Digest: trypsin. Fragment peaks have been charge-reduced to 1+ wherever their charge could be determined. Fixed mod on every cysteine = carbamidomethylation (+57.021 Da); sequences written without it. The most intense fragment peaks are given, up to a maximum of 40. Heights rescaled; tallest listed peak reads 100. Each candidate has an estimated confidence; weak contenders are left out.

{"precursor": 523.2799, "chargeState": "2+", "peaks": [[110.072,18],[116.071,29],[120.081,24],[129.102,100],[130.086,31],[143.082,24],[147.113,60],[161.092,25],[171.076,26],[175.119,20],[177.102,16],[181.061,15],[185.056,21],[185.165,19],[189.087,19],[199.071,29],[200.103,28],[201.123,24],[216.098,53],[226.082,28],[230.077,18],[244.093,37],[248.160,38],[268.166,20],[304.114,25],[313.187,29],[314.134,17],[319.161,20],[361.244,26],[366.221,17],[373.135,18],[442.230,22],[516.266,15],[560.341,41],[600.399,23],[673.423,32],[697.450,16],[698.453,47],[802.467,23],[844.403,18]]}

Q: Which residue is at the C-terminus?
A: K (lysine).

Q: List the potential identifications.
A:
1. NEELAQITK: 99%

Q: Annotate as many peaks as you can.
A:
129.10,y1-H2O
130.09,y1-NH3
147.11,y1
216.10,a2
226.08,b2-H2O
244.09,b2
248.16,y2
313.19,internal LAQ
361.24,y3
373.14,b3
442.23,internal ELAQ
560.34,y5
673.42,y6
802.47,y7

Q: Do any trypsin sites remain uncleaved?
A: None.

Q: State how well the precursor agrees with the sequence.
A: The calculated m/z is 523.2798, so the error is +0.1 ppm.

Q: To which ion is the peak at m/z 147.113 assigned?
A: It is y1 at m/z 147.113: the last residue (K), charge 1+.

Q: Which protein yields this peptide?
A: Homer protein homolog 2 isoform X1 (LOC118279157, A0A9R0DI12, Spodoptera frugiperda), residues 375 to 383; the same sequence is also encoded elsewhere (other genes: 2).